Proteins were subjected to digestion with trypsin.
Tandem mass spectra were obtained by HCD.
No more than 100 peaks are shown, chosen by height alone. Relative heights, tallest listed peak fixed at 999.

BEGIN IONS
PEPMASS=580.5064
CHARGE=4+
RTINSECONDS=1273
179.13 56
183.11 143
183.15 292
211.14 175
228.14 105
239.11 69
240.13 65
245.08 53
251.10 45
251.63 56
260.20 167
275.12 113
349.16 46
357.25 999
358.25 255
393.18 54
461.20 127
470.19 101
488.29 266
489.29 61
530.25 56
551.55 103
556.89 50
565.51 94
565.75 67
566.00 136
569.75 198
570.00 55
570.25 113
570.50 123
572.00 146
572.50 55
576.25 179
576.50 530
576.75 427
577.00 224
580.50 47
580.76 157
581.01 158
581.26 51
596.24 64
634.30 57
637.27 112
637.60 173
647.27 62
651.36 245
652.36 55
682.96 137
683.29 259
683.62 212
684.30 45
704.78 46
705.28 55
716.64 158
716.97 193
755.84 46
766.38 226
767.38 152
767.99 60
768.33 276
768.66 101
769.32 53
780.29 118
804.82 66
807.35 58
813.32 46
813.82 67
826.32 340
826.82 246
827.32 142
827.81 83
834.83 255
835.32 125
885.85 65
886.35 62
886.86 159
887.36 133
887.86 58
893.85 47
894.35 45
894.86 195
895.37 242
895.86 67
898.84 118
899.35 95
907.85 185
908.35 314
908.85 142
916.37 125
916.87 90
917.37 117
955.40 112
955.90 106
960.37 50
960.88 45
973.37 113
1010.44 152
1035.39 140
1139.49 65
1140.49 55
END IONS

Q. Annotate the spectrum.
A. [(260.20, "y(2)"), (357.25, "y(3)"), (179.13, "y(3)++"), (488.29, "y(4)"), (651.36, "y(5)"), (766.38, "y(6)"), (1010.44, "y(8)"), (1139.49, "y(9)"), (634.30, "y(10)++"), (886.86, "y(14)++"), (955.40, "y(15)++"), (637.27, "y(15)+++"), (682.96, "y(16)+++"), (716.64, "y(17)+++"), (834.83, "b(13)++"), (556.89, "b(13)+++"), (916.37, "b(14)++"), (393.18, "b(3)-NH3"), (530.25, "b(4)-NH3"), (1035.39, "b(8)-NH3"), (768.33, "b(12)-H2O++"), (826.32, "b(13)-NH3++"), (907.85, "b(14)-NH3++"), (973.37, "b(15)-NH3++"), (576.25, "precursor-NH3++++"), (580.50, "precursor++++"), (183.15, "internal-PI-CO"), (211.14, "internal-PI"), (239.11, "internal-TH"), (245.08, "internal-ED"), (275.12, "internal-HH"), (358.25, "y(3) 13C"), (489.29, "y(4) 13C"), (637.60, "y(15)+++ 13C"), (652.36, "y(5) 13C"), (683.29, "y(16)+++ 13C"), (683.62, "y(16)+++ 13C2"), (716.97, "y(17)+++ 13C"), (767.38, "y(6) 13C"), (826.82, "b(13)-NH3++ 13C"), (827.32, "b(13)-NH3++ 13C2"), (887.36, "y(14)++ 13C"), (887.86, "y(14)++ 13C2"), (908.35, "b(14)-NH3++ 13C"), (908.85, "b(14)-NH3++ 13C2"), (916.87, "b(14)++ 13C"), (917.37, "b(14)++ 13C2"), (955.90, "y(15)++ 13C"), (1140.49, "y(9) 13C")]

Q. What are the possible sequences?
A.
1) (+43.01)-KTHHC(+57.02)SEEKEDEDYMPIK 0.99